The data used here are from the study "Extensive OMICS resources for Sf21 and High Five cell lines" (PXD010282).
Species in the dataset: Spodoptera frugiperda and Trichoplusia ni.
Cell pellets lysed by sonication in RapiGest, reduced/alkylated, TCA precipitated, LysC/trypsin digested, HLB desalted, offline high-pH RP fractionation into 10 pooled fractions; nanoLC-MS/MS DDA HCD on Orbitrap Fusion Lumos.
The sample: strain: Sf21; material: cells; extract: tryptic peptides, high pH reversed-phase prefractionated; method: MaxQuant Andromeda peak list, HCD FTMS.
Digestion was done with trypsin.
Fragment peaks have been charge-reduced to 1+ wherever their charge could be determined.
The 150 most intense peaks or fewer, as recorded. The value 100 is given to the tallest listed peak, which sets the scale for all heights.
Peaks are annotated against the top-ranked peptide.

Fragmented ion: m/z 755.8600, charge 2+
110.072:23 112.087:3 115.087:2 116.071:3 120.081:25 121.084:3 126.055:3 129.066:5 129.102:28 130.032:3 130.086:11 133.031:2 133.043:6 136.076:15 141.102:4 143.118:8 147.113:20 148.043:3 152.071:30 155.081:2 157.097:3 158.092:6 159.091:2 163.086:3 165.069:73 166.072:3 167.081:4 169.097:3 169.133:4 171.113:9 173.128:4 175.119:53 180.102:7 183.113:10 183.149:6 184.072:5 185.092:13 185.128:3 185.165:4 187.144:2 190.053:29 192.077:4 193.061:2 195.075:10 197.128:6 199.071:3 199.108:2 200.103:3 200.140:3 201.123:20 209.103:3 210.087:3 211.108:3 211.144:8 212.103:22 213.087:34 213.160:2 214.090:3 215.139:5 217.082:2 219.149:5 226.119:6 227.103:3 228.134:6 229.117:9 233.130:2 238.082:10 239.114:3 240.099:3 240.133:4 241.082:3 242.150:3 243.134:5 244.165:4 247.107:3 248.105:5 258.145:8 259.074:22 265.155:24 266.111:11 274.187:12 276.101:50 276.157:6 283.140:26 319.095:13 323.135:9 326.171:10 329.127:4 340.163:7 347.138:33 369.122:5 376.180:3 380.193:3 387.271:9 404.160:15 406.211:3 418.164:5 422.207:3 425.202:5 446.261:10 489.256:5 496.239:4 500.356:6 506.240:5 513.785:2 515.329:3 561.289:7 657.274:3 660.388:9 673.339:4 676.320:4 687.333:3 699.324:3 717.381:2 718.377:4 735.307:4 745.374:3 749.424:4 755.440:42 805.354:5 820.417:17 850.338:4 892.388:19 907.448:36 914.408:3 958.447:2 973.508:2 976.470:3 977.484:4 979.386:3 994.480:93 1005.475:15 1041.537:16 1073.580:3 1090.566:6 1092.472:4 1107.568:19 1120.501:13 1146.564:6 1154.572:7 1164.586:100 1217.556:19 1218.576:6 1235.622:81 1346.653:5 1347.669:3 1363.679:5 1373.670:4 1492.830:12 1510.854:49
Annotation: 1164.586 (y10+), 994.480 (y8+), 1235.622 (y11+), 175.119 (y1+), 276.101 (b2+), 907.448 (y7+), 347.138 (b3+), 283.140 (b3-CH4SO+), 259.074 (b2-NH3+), 212.103 (b2-CH4SO+), 201.123 (int. LS), 1107.568 (y9+), 820.417 (y6+), 404.160 (b4+), 274.187 (y2+), 183.113 (int. LS-H2O), 171.113 (int. GL), 660.388 (y5+), 387.271 (y3+), 143.118 (int. GL-CO), 258.145 (int. GLS), 340.163 (b4-CH4SO+), 158.092 (y1-NH3+), 133.043 (immonium C(cam)), 500.356 (y4+), 1346.653 (y12-NH3+), 1363.679 (y12+), 248.105 (a2+), 129.066 (int. AG), 240.133 (int. GLS-H2O), 329.127 (b3-H2O+), 185.165 (int. LV-CO), 173.128 (int. LS-CO), 673.339 (y12-H2O++), 242.150 (int. AGL), 112.087 (immonium R-NH3), 976.470 (y8-H2O+), 200.103 (int. QA), 213.160 (int. LV)
Top hit: M[Oxidation]QAGLSSC[Carbamidomethyl]C[Carbamidomethyl]LLVR
Confidence in the match: near certain
Modifications: oxidation on M1, carbamidomethylation on C8 and carbamidomethylation on C9; Molecular formula: C60H107N19O20S3; Calculated mass: 1509.7102 Da; Bond coverage: 12 of 12; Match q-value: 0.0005; Protein: N(G),N(G)-dimethylarginine dimethylaminohydrolase 1 (LOC118264146, A0A2H1WSA6); Location: 252-264; Species: Spodoptera frugiperda; Stretches of unproven order: none